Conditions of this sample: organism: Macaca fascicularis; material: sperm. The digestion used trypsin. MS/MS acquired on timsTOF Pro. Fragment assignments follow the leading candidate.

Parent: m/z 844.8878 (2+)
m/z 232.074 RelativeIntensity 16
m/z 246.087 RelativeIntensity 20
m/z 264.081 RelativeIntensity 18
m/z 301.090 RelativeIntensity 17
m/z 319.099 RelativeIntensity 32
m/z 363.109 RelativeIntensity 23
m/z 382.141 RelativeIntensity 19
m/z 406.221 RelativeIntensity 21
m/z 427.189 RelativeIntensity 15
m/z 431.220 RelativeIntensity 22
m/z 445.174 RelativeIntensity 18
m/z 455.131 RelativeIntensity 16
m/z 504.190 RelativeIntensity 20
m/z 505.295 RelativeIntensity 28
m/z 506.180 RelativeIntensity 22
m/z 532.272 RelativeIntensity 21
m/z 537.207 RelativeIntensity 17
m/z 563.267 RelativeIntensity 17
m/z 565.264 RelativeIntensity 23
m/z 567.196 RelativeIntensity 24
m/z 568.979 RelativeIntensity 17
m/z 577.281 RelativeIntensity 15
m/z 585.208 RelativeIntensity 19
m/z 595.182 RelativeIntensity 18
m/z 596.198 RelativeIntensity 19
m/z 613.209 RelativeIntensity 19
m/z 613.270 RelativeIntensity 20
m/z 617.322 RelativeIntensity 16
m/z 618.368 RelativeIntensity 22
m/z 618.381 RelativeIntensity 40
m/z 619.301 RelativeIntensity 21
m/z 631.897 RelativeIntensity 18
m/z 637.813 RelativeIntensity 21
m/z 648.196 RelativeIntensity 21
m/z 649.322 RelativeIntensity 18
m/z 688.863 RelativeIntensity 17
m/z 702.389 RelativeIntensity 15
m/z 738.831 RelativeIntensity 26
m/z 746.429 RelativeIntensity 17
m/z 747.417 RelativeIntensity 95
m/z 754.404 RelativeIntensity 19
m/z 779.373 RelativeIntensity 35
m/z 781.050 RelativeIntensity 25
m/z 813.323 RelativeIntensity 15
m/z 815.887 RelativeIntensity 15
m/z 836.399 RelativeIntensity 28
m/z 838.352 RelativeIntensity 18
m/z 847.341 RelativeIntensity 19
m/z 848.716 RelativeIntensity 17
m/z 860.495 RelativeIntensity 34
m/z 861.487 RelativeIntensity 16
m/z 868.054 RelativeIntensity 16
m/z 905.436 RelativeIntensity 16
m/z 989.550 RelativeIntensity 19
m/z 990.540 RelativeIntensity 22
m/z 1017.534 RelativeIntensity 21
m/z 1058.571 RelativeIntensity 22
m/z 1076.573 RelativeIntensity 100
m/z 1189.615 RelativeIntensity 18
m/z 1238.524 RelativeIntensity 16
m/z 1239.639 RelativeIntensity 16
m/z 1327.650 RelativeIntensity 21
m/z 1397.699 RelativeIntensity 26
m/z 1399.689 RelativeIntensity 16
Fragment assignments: {"1076.573": "y(10)", "747.417": "y(7)", "618.381": "y(6)", "779.373": "y(14)++", "860.495": "y(8)", "505.295": "y(5)", "836.399": "precursor-NH3++", "1397.699": "y(13)", "363.109": "b(3)", "1058.571": "y(10)-H2O", "406.221": "y(4)", "613.209": "b(5)", "989.550": "y(9)", "264.081": "a(2)", "1239.639": "y(11)"}
What it could be:
* MC(+57.02)ASYSELELVTSAK: firm, 99%
Modified residues: carbamidomethylation on C2; Formula: C71H117N17O26S2; Calculated monoisotopic mass: 1687.7797 Da; Explained intensity: 36%; Bonds covered: 11 of 14; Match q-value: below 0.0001; Precursor neutral mass: 1687.761 Da; Residues whose order the peaks leave open: T12-K15